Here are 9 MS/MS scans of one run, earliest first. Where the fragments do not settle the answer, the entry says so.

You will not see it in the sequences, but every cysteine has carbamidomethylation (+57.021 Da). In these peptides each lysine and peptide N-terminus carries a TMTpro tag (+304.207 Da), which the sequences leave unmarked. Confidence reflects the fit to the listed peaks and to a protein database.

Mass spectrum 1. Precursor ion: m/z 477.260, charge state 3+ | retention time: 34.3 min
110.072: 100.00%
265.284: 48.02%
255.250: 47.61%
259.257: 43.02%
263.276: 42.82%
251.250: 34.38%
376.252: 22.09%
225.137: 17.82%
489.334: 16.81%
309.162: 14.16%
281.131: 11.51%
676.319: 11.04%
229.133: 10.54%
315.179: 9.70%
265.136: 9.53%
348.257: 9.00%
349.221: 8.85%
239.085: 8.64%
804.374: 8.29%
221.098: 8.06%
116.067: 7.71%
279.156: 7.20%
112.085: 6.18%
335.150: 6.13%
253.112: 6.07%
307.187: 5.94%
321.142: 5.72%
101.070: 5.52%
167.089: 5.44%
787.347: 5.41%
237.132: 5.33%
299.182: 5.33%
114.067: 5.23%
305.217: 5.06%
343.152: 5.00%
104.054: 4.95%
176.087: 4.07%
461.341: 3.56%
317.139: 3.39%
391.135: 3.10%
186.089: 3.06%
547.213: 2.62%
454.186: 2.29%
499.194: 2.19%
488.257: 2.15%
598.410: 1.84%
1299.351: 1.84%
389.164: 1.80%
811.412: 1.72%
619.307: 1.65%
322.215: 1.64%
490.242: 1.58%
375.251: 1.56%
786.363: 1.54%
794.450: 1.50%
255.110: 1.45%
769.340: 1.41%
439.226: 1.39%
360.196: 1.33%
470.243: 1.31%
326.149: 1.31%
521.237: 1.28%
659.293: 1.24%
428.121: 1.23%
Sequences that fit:
1) ALHQGMQANR, probability 95%
Observed mass: 1428.758 Da
Marked peaks:
110.072: 100.00% imm H
265.284: 48.02% ?
255.250: 47.61% ?
259.257: 43.02% ?
263.276: 42.82% ?
251.250: 34.38% ?
376.252: 22.09% b(1)
225.137: 17.82% ?
489.334: 16.81% b(2)
309.162: 14.16% ?
281.131: 11.51% ?
676.319: 11.04% y(6)
229.133: 10.54% ?
315.179: 9.70% ?
265.136: 9.53% ?
348.257: 9.00% a(1)
349.221: 8.85% ?
239.085: 8.64% ?
804.374: 8.29% y(7)
221.098: 8.06% ?
116.067: 7.71% ?
279.156: 7.20% ?
112.085: 6.18% ?
335.150: 6.13% ?
253.112: 6.07% ?
307.187: 5.94% ?
321.142: 5.72% ?
101.070: 5.52% imm Q
167.089: 5.44% ?
787.347: 5.41% y(7)-NH3
237.132: 5.33% ?
299.182: 5.33% ?
114.067: 5.23% ?
305.217: 5.06% ?
343.152: 5.00% ?
104.054: 4.95% imm M
176.087: 4.07% ?
461.341: 3.56% a(2)
317.139: 3.39% ?
391.135: 3.10% ?
186.089: 3.06% ?
547.213: 2.62% ?
454.186: 2.29% internal HQGM
499.194: 2.19% ?
488.257: 2.15% y(4)
598.410: 1.84% ?
1299.351: 1.84% ?
389.164: 1.80% ?
811.412: 1.72% ?
619.307: 1.65% y(5)
322.215: 1.64% ?
490.242: 1.58% ?
375.251: 1.56% ?
786.363: 1.54% ?
794.450: 1.50% b(5)-NH3
255.110: 1.45% ?
769.340: 1.41% ?
439.226: 1.39% ?
360.196: 1.33% y(3)
470.243: 1.31% y(4)-H2O
326.149: 1.31% ?
521.237: 1.28% ?
659.293: 1.24% y(6)-NH3
428.121: 1.23% ?

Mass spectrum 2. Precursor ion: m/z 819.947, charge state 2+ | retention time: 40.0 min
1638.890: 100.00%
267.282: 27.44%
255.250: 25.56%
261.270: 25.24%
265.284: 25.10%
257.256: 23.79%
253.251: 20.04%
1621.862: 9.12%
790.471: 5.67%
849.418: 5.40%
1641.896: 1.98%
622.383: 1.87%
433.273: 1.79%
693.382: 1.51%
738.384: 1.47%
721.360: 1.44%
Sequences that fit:
1) QCQQPAGNK, probability 85%
Observed mass: 1637.879 Da
Marked peaks:
1638.890: 100.00% p
267.282: 27.44% ?
255.250: 25.56% ?
261.270: 25.24% ?
265.284: 25.10% ?
257.256: 23.79% ?
253.251: 20.04% ?
1621.862: 9.12% ?
790.471: 5.67% y(5)
849.418: 5.40% b(4)
1641.896: 1.98% ?
622.383: 1.87% y(3)
433.273: 1.79% b(1)
693.382: 1.51% ?
738.384: 1.47% ?
721.360: 1.44% b(3)

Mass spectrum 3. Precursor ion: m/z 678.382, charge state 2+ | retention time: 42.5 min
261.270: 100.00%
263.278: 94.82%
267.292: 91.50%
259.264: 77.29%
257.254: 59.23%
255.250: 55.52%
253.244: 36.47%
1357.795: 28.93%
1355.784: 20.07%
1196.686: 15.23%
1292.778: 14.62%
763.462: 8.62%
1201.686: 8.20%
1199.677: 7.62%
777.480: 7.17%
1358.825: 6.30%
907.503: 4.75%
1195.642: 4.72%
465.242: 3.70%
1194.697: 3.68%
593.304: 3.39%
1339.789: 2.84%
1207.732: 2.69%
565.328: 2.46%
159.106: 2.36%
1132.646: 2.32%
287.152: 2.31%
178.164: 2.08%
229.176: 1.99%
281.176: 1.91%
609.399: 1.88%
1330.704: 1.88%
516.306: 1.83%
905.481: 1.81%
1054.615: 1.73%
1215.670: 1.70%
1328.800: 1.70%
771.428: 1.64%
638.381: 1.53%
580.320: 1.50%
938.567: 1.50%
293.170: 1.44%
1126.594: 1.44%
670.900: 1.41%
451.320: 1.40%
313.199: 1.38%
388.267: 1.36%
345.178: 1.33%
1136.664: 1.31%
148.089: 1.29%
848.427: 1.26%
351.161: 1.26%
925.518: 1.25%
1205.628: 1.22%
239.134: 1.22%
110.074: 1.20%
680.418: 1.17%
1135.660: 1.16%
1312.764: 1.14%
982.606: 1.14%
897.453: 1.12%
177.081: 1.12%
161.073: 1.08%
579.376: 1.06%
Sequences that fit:
1) CQPTGGK, probability 30%
Observed mass: 1354.749 Da
Marked peaks:
261.270: 100.00% ?
263.278: 94.82% ?
267.292: 91.50% ?
259.264: 77.29% ?
257.254: 59.23% ?
255.250: 55.52% ?
253.244: 36.47% ?
1357.795: 28.93% ?
1355.784: 20.07% ?
1196.686: 15.23% ?
1292.778: 14.62% ?
763.462: 8.62% y(5)
1201.686: 8.20% ?
1199.677: 7.62% ?
777.480: 7.17% ?
1358.825: 6.30% ?
907.503: 4.75% ?
1195.642: 4.72% ?
465.242: 3.70% b(1)
1194.697: 3.68% ?
593.304: 3.39% b(2)
1339.789: 2.84% ?
1207.732: 2.69% ?
565.328: 2.46% ?
159.106: 2.36% ?
1132.646: 2.32% ?
287.152: 2.31% ?
178.164: 2.08% ?
229.176: 1.99% ?
281.176: 1.91% ?
609.399: 1.88% ?
1330.704: 1.88% ?
516.306: 1.83% ?
905.481: 1.81% ?
1054.615: 1.73% ?
1215.670: 1.70% ?
1328.800: 1.70% ?
771.428: 1.64% ?
638.381: 1.53% ?
580.320: 1.50% ?
938.567: 1.50% ?
293.170: 1.44% ?
1126.594: 1.44% ?
670.900: 1.41% ?
451.320: 1.40% y(1)
313.199: 1.38% ?
388.267: 1.36% ?
345.178: 1.33% ?
1136.664: 1.31% ?
148.089: 1.29% ?
848.427: 1.26% b(5)
351.161: 1.26% ?
925.518: 1.25% ?
1205.628: 1.22% ?
239.134: 1.22% ?
110.074: 1.20% ?
680.418: 1.17% ?
1135.660: 1.16% ?
1312.764: 1.14% ?
982.606: 1.14% ?
897.453: 1.12% ?
177.081: 1.12% ?
161.073: 1.08% ?
579.376: 1.06% ?

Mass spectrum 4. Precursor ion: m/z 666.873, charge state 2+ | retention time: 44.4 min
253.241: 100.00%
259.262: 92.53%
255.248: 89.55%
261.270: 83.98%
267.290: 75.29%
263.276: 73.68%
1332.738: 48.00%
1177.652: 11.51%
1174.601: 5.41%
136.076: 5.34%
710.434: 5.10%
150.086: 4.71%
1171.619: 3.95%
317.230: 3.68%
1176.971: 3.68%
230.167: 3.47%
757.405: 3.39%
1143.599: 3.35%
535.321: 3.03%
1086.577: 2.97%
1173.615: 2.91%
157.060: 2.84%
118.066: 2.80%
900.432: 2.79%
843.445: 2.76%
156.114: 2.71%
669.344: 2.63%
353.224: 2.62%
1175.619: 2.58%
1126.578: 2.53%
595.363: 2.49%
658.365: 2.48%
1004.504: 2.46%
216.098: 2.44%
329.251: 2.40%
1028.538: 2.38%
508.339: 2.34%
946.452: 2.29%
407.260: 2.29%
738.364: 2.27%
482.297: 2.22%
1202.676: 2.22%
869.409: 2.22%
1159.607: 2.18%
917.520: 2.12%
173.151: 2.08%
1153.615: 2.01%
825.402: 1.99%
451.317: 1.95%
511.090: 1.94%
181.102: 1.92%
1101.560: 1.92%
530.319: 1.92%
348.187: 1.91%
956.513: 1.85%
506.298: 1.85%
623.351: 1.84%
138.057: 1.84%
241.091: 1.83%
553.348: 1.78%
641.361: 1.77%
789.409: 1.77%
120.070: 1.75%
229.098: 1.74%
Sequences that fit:
1) SGGYS(-h2o)SGK, probability 35%
Observed mass: 1331.731 Da
Marked peaks:
253.241: 100.00% ?
259.262: 92.53% ?
255.248: 89.55% ?
261.270: 83.98% ?
267.290: 75.29% ?
263.276: 73.68% ?
1332.738: 48.00% p
1177.652: 11.51% ?
1174.601: 5.41% ?
136.076: 5.34% imm Y
710.434: 5.10% ?
150.086: 4.71% ?
1171.619: 3.95% ?
317.230: 3.68% ?
1176.971: 3.68% ?
230.167: 3.47% ?
757.405: 3.39% ?
1143.599: 3.35% ?
535.321: 3.03% ?
1086.577: 2.97% ?
1173.615: 2.91% ?
157.060: 2.84% ?
118.066: 2.80% ?
900.432: 2.79% ?
843.445: 2.76% ?
156.114: 2.71% ?
669.344: 2.63% b(4)
353.224: 2.62% ?
1175.619: 2.58% ?
1126.578: 2.53% ?
595.363: 2.49% y(3)
658.365: 2.48% p-NH3²⁺
1004.504: 2.46% ?
216.098: 2.44% ?
329.251: 2.40% ?
1028.538: 2.38% ?
508.339: 2.34% y(2)
946.452: 2.29% ?
407.260: 2.29% ?
738.364: 2.27% b(5)
482.297: 2.22% ?
1202.676: 2.22% ?
869.409: 2.22% ?
1159.607: 2.18% ?
917.520: 2.12% ?
173.151: 2.08% ?
1153.615: 2.01% ?
825.402: 1.99% b(6)
451.317: 1.95% y(1)
511.090: 1.94% ?
181.102: 1.92% ?
1101.560: 1.92% ?
530.319: 1.92% ?
348.187: 1.91% ?
956.513: 1.85% ?
506.298: 1.85% b(3)
623.351: 1.84% ?
138.057: 1.84% ?
241.091: 1.83% ?
553.348: 1.78% ?
641.361: 1.77% ?
789.409: 1.77% ?
120.070: 1.75% ?
229.098: 1.74% ?

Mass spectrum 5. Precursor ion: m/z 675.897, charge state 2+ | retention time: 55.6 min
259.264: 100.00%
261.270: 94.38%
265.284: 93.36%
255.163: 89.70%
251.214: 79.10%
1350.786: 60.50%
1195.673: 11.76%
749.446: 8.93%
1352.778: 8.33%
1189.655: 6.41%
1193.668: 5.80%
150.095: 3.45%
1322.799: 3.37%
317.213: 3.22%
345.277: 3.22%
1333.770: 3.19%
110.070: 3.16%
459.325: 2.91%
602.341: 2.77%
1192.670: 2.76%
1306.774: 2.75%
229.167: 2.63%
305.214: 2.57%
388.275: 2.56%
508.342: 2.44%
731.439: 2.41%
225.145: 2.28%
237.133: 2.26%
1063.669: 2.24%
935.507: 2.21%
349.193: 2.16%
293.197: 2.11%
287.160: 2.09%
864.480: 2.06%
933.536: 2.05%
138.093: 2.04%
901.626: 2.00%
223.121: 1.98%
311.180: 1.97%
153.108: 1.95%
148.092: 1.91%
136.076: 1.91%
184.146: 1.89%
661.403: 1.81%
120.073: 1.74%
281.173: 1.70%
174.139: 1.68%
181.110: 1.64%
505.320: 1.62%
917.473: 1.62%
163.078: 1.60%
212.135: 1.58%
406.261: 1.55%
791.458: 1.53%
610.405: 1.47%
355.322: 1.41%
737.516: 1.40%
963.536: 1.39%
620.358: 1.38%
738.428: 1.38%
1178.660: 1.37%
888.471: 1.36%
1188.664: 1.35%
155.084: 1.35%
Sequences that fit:
1) T(-h2o)VDGPSGK, probability 20%
2) TVD(-h2o)GPSGK, probability 15%
Positional isomers that this scan does not fully resolve.
Observed mass: 1349.779 Da
Marked peaks for the leading candidate:
259.264: 100.00% ?
261.270: 94.38% ?
265.284: 93.36% ?
255.163: 89.70% ?
251.214: 79.10% ?
1350.786: 60.50% p
1195.673: 11.76% ?
749.446: 8.93% y(5)
1352.778: 8.33% ?
1189.655: 6.41% ?
1193.668: 5.80% ?
150.095: 3.45% ?
1322.799: 3.37% ?
317.213: 3.22% ?
345.277: 3.22% ?
1333.770: 3.19% ?
110.070: 3.16% ?
459.325: 2.91% a(2)
602.341: 2.77% b(3)
1192.670: 2.76% ?
1306.774: 2.75% ?
229.167: 2.63% ?
305.214: 2.57% whole tag
388.275: 2.56% ?
508.342: 2.44% y(2)
731.439: 2.41% y(5)-H2O
225.145: 2.28% ?
237.133: 2.26% ?
1063.669: 2.24% ?
935.507: 2.21% ?
349.193: 2.16% ?
293.197: 2.11% ?
287.160: 2.09% ?
864.480: 2.06% y(6)
933.536: 2.05% ?
138.093: 2.04% ?
901.626: 2.00% ?
223.121: 1.98% ?
311.180: 1.97% ?
153.108: 1.95% ?
148.092: 1.91% ?
136.076: 1.91% ?
184.146: 1.89% ?
661.403: 1.81% ?
120.073: 1.74% ?
281.173: 1.70% ?
174.139: 1.68% ?
181.110: 1.64% ?
505.320: 1.62% ?
917.473: 1.62% ?
163.078: 1.60% ?
212.135: 1.58% ?
406.261: 1.55% ?
791.458: 1.53% ?
610.405: 1.47% ?
355.322: 1.41% ?
737.516: 1.40% ?
963.536: 1.39% y(7)
620.358: 1.38% ?
738.428: 1.38% ?
1178.660: 1.37% ?
888.471: 1.36% ?
1188.664: 1.35% ?
155.084: 1.35% ?

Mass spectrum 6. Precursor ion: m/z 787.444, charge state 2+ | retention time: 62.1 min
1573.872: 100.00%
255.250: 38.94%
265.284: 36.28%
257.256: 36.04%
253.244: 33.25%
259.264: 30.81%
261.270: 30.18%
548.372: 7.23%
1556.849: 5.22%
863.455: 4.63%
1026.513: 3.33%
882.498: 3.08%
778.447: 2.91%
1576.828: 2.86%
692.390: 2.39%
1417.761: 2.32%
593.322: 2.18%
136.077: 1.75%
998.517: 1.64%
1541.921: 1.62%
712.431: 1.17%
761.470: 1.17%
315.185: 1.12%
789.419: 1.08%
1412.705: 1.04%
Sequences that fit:
1) SSNVGNYPK, probability 75%
Observed mass: 1572.873 Da
Marked peaks:
1573.872: 100.00% p
255.250: 38.94% ?
265.284: 36.28% ?
257.256: 36.04% ?
253.244: 33.25% ?
259.264: 30.81% ?
261.270: 30.18% ?
548.372: 7.23% y(2)
1556.849: 5.22% ?
863.455: 4.63% b(6)
1026.513: 3.33% b(7)
882.498: 3.08% y(5)
778.447: 2.91% p-H2O²⁺
1576.828: 2.86% ?
692.390: 2.39% b(4)
1417.761: 2.32% ?
593.322: 2.18% b(3)
136.077: 1.75% imm Y
998.517: 1.64% a(7)
1541.921: 1.62% ?
712.431: 1.17% ?
761.470: 1.17% ?
315.185: 1.12% ?
789.419: 1.08% ?
1412.705: 1.04% ?

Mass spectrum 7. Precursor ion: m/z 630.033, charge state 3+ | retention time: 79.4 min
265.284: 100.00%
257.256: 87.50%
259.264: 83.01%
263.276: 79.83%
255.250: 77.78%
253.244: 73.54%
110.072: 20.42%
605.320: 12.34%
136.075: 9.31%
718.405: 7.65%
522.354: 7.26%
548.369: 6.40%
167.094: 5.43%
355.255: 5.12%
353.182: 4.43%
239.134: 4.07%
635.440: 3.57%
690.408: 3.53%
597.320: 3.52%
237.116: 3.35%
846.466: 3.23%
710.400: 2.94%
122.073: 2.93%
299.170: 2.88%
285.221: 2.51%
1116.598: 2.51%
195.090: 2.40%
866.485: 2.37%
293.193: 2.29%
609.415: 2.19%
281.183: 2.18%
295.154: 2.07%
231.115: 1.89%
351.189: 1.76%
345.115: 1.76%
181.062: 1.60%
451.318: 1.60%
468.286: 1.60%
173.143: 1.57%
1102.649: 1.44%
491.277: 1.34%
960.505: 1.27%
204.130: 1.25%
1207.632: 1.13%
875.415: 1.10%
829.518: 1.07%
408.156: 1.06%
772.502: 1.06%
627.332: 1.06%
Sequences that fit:
1) ADGGIQNVGHIAK, probability 90%
Observed mass: 1887.077 Da
Marked peaks:
265.284: 100.00% ?
257.256: 87.50% ?
259.264: 83.01% ?
263.276: 79.83% ?
255.250: 77.78% ?
253.244: 73.54% ?
110.072: 20.42% imm H
605.320: 12.34% b(4)
136.075: 9.31% ?
718.405: 7.65% b(5)
522.354: 7.26% y(2)
548.369: 6.40% ?
167.094: 5.43% ?
355.255: 5.12% ?
353.182: 4.43% ?
239.134: 4.07% ?
635.440: 3.57% y(3)
690.408: 3.53% a(5)
597.320: 3.52% ?
237.116: 3.35% ?
846.466: 3.23% b(6)
710.400: 2.94% ?
122.073: 2.93% ?
299.170: 2.88% ?
285.221: 2.51% ?
1116.598: 2.51% b(9)
195.090: 2.40% ?
866.485: 2.37% ?
293.193: 2.29% ?
609.415: 2.19% ?
281.183: 2.18% ?
295.154: 2.07% ?
231.115: 1.89% ?
351.189: 1.76% ?
345.115: 1.76% ?
181.062: 1.60% ?
451.318: 1.60% y(1)
468.286: 1.60% ?
173.143: 1.57% ?
1102.649: 1.44% ?
491.277: 1.34% b(2)
960.505: 1.27% b(7)
204.130: 1.25% ?
1207.632: 1.13% ?
875.415: 1.10% ?
829.518: 1.07% y(5)
408.156: 1.06% ?
772.502: 1.06% y(4)
627.332: 1.06% b(10)²⁺

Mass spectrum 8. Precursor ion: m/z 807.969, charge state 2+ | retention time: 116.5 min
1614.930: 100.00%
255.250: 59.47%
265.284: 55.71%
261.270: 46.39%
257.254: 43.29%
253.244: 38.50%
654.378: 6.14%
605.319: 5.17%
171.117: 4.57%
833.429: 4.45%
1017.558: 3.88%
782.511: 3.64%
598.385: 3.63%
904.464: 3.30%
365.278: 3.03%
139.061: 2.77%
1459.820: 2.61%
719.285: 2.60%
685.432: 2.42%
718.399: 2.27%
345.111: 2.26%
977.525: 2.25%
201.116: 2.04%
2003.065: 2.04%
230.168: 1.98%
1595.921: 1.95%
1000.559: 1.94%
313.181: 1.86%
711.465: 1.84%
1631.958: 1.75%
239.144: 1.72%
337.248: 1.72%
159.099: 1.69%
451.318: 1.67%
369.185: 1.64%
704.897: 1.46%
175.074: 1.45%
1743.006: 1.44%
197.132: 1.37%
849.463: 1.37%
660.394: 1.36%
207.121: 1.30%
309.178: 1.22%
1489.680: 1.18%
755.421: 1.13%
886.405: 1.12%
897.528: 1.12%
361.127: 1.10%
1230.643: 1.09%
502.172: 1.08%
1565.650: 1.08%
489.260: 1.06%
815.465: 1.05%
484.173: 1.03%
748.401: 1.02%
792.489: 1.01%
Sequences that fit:
1) QGDIDAIFK, probability 85%
Observed mass: 1613.923 Da
Marked peaks:
1614.930: 100.00% p
255.250: 59.47% ?
265.284: 55.71% ?
261.270: 46.39% ?
257.254: 43.29% ?
253.244: 38.50% ?
654.378: 6.14% ?
605.319: 5.17% b(3)
171.117: 4.57% ?
833.429: 4.45% b(5)
1017.558: 3.88% b(7)
782.511: 3.64% y(4)
598.385: 3.63% y(2)
904.464: 3.30% b(6)
365.278: 3.03% ?
139.061: 2.77% ?
1459.820: 2.61% ?
719.285: 2.60% ?
685.432: 2.42% ?
718.399: 2.27% b(4)
345.111: 2.26% ?
977.525: 2.25% ?
201.116: 2.04% ?
2003.065: 2.04% ?
230.168: 1.98% ?
1595.921: 1.95% ?
1000.559: 1.94% ?
313.181: 1.86% ?
711.465: 1.84% y(3)
1631.958: 1.75% ?
239.144: 1.72% ?
337.248: 1.72% ?
159.099: 1.69% ?
451.318: 1.67% y(1)
369.185: 1.64% ?
704.897: 1.46% ?
175.074: 1.45% ?
1743.006: 1.44% ?
197.132: 1.37% ?
849.463: 1.37% ?
660.394: 1.36% ?
207.121: 1.30% ?
309.178: 1.22% ?
1489.680: 1.18% ?
755.421: 1.13% ?
886.405: 1.12% ?
897.528: 1.12% y(5)
361.127: 1.10% ?
1230.643: 1.09% ?
502.172: 1.08% ?
1565.650: 1.08% ?
489.260: 1.06% ?
815.465: 1.05% ?
484.173: 1.03% ?
748.401: 1.02% ?
792.489: 1.01% ?

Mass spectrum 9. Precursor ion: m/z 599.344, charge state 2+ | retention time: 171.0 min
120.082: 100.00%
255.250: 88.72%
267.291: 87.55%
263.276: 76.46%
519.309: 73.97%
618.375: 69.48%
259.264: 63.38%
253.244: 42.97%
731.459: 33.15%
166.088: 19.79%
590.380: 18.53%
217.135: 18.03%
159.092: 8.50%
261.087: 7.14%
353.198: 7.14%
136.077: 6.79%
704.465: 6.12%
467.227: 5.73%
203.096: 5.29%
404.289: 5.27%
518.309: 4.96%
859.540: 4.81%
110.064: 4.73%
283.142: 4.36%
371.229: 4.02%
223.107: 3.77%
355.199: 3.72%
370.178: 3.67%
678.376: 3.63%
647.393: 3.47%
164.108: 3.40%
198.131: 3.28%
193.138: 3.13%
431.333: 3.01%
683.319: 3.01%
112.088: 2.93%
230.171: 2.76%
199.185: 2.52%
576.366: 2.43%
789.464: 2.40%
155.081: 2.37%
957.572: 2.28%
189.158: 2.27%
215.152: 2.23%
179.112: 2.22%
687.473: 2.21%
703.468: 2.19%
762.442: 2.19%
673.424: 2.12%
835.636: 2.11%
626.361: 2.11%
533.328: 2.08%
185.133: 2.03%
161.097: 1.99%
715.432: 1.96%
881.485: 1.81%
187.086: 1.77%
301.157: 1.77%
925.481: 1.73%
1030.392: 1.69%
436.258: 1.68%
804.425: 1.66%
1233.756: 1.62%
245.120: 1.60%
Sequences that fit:
1) VDVIPFGF, probability 99%
Observed mass: 1196.673 Da
Marked peaks:
120.082: 100.00% imm F
255.250: 88.72% ?
267.291: 87.55% ?
263.276: 76.46% ?
519.309: 73.97% b(2)
618.375: 69.48% b(3)
259.264: 63.38% ?
253.244: 42.97% ?
731.459: 33.15% b(4)
166.088: 19.79% y(1)
590.380: 18.53% a(3)
217.135: 18.03% ?
159.092: 8.50% ?
261.087: 7.14% ?
353.198: 7.14% ?
136.077: 6.79% ?
704.465: 6.12% ?
467.227: 5.73% y(4)
203.096: 5.29% ?
404.289: 5.27% b(1)
518.309: 4.96% ?
859.540: 4.81% ?
110.064: 4.73% ?
283.142: 4.36% ?
371.229: 4.02% ?
223.107: 3.77% y(2)
355.199: 3.72% ?
370.178: 3.67% y(3)
678.376: 3.63% ?
647.393: 3.47% ?
164.108: 3.40% ?
198.131: 3.28% ?
193.138: 3.13% ?
431.333: 3.01% ?
683.319: 3.01% ?
112.088: 2.93% ?
230.171: 2.76% ?
199.185: 2.52% ?
576.366: 2.43% ?
789.464: 2.40% ?
155.081: 2.37% ?
957.572: 2.28% b(6)-H2O
189.158: 2.27% ?
215.152: 2.23% ?
179.112: 2.22% ?
687.473: 2.21% ?
703.468: 2.19% a(4)
762.442: 2.19% ?
673.424: 2.12% ?
835.636: 2.11% ?
626.361: 2.11% ?
533.328: 2.08% ?
185.133: 2.03% ?
161.097: 1.99% ?
715.432: 1.96% ?
881.485: 1.81% ?
187.086: 1.77% ?
301.157: 1.77% ?
925.481: 1.73% ?
1030.392: 1.69% ?
436.258: 1.68% ?
804.425: 1.66% ?
1233.756: 1.62% ?
245.120: 1.60% ?

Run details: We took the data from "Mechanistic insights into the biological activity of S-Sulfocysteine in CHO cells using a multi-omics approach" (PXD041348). The sample was prepared from Cricetulus griseus. Experimental condition: run type: fraction series; strain: CHO-K1 GS; material: cells; extract: tryptic peptides, high pH reversed-phase fraction; fraction: fraction 3. The digestion used trypsin. Acquisition instrument: timsTOF Pro.